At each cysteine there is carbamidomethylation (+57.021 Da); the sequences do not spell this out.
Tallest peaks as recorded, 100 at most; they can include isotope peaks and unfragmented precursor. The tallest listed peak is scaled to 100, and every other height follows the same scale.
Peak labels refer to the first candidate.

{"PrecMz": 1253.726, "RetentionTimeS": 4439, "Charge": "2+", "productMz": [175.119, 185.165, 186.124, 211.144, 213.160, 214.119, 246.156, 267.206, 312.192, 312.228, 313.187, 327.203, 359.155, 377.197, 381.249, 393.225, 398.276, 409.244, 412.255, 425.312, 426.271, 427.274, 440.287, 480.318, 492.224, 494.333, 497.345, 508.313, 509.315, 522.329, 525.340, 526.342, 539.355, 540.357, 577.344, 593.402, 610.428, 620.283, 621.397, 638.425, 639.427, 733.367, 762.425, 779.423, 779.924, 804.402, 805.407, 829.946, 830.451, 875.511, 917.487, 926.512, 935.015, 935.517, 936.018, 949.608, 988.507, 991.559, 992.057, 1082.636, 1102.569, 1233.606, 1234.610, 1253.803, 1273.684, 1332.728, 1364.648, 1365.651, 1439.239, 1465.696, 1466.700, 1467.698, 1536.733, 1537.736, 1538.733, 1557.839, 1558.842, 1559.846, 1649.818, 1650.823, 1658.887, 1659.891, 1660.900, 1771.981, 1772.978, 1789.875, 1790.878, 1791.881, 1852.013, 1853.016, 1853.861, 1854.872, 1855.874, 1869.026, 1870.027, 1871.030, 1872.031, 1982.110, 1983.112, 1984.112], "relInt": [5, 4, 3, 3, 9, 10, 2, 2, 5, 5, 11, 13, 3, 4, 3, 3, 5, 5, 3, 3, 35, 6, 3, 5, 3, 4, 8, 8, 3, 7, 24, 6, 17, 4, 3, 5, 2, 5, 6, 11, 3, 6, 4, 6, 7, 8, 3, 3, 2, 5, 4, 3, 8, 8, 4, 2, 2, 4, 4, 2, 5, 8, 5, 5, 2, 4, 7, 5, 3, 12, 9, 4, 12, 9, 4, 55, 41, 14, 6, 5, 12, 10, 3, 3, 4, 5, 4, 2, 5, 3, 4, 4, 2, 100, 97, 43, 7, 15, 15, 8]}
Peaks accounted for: 175.119 -> y1; 246.156 -> y2; 393.225 -> y3; 577.344 -> y5; 762.425 -> y7; 875.511 -> y8; 1332.728 -> y12; 1557.839 -> y14; 779.423 -> y14²⁺; 1658.887 -> y15; 829.946 -> y15²⁺; 1771.981 -> y16; 1869.026 -> y17; 935.015 -> y17²⁺; 1982.110 -> y18; 991.559 -> y18²⁺; 213.160 -> b2; 312.228 -> b3; 426.271 -> b4; 525.340 -> b5; 638.425 -> b6; 949.608 -> b9; 1852.013 -> y17-NH3; 409.244 -> b4-NH3; 508.313 -> b5-NH3; 621.397 -> b6-NH3; 185.165 -> a2; 398.276 -> a4; 497.345 -> a5; 610.428 -> a6; 186.124 -> int(VN-CO); 211.144 -> int(LP); 214.119 -> int(VN); 312.192 -> int(PLT); 313.187 -> int(VNV); 327.203 -> int(LVN); 359.155 -> int(QTE); 412.255 -> int(ILNA); 427.274 -> b4 isotope; 509.315 -> b5-NH3 isotope; 526.342 -> b5 isotope; 639.427 -> b6 isotope; 779.924 -> y14²⁺ isotope; 830.451 -> y15²⁺ isotope; 935.517 -> y17²⁺ isotope; 936.018 -> y17²⁺ 2nd isotope; 992.057 -> y18²⁺ isotope; 1558.842 -> y14 isotope; 1559.846 -> y14 2nd isotope; 1659.891 -> y15 isotope; 1660.900 -> y15 2nd isotope; 1772.978 -> y16 isotope; 1853.016 -> y17-NH3 isotope; 1870.027 -> y17 isotope; 1871.030 -> y17 2nd isotope; 1872.031 -> y17 3rd isotope; 1983.112 -> y18 isotope; 1984.112 -> y18 2nd isotope
Peptide: VLVNVLPLTPQTENILNAALFAR
Confidence: very strong, 99%
PTMs: none | Monoisotopic mass: 2505.4319 Da | Bonds covered: 15 of 22 | Protein match: D-3-Phosphoglycerate dehydrogenase (H16_A0185, Q0KF84) | Measured neutral mass: 2505.437 Da | Stretches of unproven order: V1-L2, P10-Q11, T12-I15, N17-A18, A19-L20

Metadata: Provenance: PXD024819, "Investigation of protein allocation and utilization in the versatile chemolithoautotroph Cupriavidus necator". The specimen is from Cupriavidus necator H16. Sample details: strain: H16 (DSM 428); genome: GCA_000009285.2; material: whole cells; setting: chemostat steady state; medium: minimal medium, ammonium limitation (fructose carbon source); dilution rate: 0.20 per hour. The sample was digested using trypsin. MS/MS on Q Exactive HF, fragmentation by HCD.